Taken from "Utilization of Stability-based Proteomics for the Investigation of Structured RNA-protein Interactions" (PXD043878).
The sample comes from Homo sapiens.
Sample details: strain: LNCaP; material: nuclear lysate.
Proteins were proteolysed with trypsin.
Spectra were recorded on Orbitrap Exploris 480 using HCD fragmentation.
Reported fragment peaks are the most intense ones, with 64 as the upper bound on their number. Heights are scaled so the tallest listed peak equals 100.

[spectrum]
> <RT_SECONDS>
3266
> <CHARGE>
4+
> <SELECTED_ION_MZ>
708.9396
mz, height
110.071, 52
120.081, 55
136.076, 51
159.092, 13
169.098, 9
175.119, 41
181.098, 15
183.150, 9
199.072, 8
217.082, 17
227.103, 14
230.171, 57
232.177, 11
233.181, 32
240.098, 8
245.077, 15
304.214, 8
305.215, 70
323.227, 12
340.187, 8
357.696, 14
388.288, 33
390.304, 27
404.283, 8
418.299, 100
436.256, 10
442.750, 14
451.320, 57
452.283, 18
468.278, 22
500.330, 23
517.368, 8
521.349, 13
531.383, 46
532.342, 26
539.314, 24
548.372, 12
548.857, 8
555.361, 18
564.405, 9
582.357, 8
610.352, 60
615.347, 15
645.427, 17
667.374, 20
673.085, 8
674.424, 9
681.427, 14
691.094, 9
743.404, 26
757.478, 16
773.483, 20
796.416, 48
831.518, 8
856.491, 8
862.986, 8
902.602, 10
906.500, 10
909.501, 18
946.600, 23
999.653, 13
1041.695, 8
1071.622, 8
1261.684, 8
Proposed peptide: (tmtpro)-IIPEITAMK(tmtpro)ADASK(tmtpro)K(tmtpro) [90%]
PTMs: a TMTpro tag on the N-terminus, a TMTpro tag on K9, a TMTpro tag on K14 and a TMTpro tag on K15 | Molecular formula: C103[13C]28H226N22[15N]8O34S | Explained intensity: 24% | Bond coverage: 5 of 14 | Source protein: DNA topoisomerase 2-beta (TOP2B, Q02880) | Measured neutral mass: 2831.729 Da
Fragment ions: y1 (451.320); y4 (1041.695); y4²⁺ (521.349); b1 (418.299); b2 (531.383); b4 (757.478); a1 (390.304); cleaved tag (305.215)